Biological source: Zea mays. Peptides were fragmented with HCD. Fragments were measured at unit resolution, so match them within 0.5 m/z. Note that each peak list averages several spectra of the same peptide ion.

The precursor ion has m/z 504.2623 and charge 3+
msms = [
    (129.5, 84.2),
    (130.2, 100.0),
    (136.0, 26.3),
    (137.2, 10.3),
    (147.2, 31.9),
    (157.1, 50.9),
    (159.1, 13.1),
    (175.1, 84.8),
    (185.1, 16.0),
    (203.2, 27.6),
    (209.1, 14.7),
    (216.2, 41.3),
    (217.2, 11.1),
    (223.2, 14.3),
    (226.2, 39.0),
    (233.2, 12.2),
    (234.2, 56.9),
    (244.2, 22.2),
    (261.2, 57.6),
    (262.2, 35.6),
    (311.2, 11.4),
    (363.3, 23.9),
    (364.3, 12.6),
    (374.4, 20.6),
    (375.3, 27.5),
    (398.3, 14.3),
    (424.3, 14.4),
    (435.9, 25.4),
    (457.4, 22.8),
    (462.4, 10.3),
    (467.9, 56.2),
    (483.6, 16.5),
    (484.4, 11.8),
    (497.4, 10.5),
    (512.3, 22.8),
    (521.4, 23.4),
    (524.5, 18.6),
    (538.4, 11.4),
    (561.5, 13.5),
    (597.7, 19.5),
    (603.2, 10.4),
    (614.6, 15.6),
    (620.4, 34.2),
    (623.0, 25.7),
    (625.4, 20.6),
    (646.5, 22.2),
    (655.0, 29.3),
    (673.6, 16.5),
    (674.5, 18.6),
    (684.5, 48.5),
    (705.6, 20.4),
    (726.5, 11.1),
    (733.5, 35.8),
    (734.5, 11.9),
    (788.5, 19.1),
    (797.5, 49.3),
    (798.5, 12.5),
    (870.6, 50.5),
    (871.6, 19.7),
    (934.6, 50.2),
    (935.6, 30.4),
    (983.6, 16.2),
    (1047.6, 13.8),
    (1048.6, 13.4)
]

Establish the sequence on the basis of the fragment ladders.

Charge 3+ and m/z 504.2623 put the neutral mass of the precursor at 1509.765 Da.

y series | from C-terminus | start H2O + H+ (19.018):
y1 147.2: +128.2 = K/Q
y2 261.2: +114.0 = N
y3 374.4: +113.2 = L/I
y4 521.4: +147.0 = maybe F, or M(+15.99)
y5 684.5: +163.1 = Y
y6 797.5: +113.0 = L/I
y7 934.6: +137.1 = H
y8 1047.6: +113.0 = L/I
End of the y ladder to MH+: 463.2 = an unresolved gap

Result: [463.2]LHLY[147.0]LN(K/Q), incomplete where a mass is shown. Leu and Ile weigh the same, so both are written L.

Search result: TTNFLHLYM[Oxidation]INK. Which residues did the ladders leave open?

463.2 Da is TTNF, whose residues add up to 463.207.
147.0 Da is M[Oxidation], whose residues add up to 147.035.
Total: 1509.765 Da calculated, 1509.765 Da from the precursor.

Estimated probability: 99%
Fragment annotation:
ion	m/z
Y immonium	136.0
y1	147.2
a2	175.1
b2-18	185.1
b2	203.2
y2-17	244.2
y2	261.2
y3	374.4
y7^2+	467.9
y4	521.4
y8^2+	524.5
y10^2+	655.0
y5	684.5
y11^2+	705.6
y6	797.5
y6 isotope	798.5
y7	934.6
y7 isotope	935.6
y8	1047.6